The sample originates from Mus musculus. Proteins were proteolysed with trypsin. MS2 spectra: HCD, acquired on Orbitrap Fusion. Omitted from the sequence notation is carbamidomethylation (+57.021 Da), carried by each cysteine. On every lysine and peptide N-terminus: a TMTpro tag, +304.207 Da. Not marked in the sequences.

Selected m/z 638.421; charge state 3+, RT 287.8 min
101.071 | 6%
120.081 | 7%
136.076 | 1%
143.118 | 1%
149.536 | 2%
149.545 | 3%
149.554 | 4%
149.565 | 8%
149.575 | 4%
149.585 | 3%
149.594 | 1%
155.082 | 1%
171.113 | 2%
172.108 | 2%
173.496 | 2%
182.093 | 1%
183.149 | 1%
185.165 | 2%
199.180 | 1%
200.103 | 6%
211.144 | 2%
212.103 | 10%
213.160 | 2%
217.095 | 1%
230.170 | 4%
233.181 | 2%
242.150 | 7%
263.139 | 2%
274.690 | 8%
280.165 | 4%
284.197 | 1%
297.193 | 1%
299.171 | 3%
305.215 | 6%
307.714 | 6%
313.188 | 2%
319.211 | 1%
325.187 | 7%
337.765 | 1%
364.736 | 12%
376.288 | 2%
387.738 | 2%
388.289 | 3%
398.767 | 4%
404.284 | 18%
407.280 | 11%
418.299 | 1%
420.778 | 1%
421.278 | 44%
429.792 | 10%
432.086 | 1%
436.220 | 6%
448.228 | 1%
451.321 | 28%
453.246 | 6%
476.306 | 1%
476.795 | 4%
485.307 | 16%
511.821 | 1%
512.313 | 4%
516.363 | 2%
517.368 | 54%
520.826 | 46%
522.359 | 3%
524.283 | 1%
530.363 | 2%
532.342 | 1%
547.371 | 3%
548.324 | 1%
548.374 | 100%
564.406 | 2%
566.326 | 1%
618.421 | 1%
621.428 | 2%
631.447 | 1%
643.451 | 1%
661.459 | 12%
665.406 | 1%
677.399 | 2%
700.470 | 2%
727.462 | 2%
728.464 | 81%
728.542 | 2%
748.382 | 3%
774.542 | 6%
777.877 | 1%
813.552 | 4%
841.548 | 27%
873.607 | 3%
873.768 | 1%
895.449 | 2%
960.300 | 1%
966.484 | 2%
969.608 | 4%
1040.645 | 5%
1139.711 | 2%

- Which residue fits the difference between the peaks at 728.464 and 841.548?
  The residue matching the gap of 113.084 is leucine or isoleucine (L/I), residue mass 113.084.

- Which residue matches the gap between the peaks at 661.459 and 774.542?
  gap=113.083; residue=leucine or isoleucine (L/I); residue mass=113.084

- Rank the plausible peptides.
  VLPNIQAVLLPK - 99%

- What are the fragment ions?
  - immonium Q, 101.071
- AV-CO internal, 143.118
- AV internal, 171.113
- QA-CO internal, 172.108
- LP-CO internal, 183.149
- VL-CO internal, 185.165
- QA internal, 200.103
- LP internal, 211.144
- PN internal, 212.103
- VL internal, 213.160
- IQ internal, 242.150
- y2²⁺, 274.690
- AVL internal, 284.197
- QAV internal, 299.171
- cleaved tag, 305.215
- IQA internal, 313.188
- LPN internal, 325.187
- a1, 376.288
- b1, 404.284
- y1, 451.321
- PNIQ internal, 453.246
- b2, 517.368
- PNIQA internal, 524.283
- y2-H2O, 530.363
- y2, 548.374
- y3-H2O, 643.451
- y3, 661.459
- a4, 700.470
- b4, 728.464
- y4, 774.542
- a5, 813.552
- b5, 841.548
- y5, 873.607
- b6, 969.608
- b7, 1040.645
- b8, 1139.711

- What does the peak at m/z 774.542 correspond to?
  Identity of m/z 774.542: y4 - the last 4 residues (LLPK), charge 1+.

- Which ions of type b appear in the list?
  b1, b2, b4, b5, b6, b7 and b8.

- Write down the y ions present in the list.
  y1, y2, y3, y4 and y5.